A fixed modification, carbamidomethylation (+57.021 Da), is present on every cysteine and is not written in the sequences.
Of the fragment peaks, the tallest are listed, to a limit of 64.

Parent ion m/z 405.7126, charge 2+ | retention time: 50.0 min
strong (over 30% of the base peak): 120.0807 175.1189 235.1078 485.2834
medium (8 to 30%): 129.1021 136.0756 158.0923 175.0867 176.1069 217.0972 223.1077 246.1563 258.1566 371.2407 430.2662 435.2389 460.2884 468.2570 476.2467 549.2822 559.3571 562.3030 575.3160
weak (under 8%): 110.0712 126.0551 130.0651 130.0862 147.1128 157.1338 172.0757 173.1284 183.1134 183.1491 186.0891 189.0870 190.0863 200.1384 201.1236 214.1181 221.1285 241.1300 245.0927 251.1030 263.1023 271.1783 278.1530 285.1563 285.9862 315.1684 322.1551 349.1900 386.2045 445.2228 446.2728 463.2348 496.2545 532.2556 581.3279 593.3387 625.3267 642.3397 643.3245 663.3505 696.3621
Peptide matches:
1. FTVNAMK (confidence 0.99)
Modified residues: none; Calculated monoisotopic mass: 809.4106 Da; Precursor mass error: +0.1 ppm; Explained intensity: 18%; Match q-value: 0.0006; Neutral mass: 809.411 Da
What each peak is: immonium F (120.0807), y1-H2O (129.1021), y1-NH3 (130.0862), y1 (147.1128), a2 (221.1285), y2 (278.1530), y3 (349.1900), y4-H2O (445.2228), y4 (463.2348), y5 (562.3030), y6 (663.3505)

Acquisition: The origin of the sample is Mycobacterium tuberculosis H37Rv. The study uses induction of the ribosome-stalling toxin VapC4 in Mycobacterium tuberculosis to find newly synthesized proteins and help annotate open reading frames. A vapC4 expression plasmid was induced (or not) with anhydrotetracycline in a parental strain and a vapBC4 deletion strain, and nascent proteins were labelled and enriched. Protein cleavage by trypsin. For these measurements the instrument was Orbitrap Eclipse.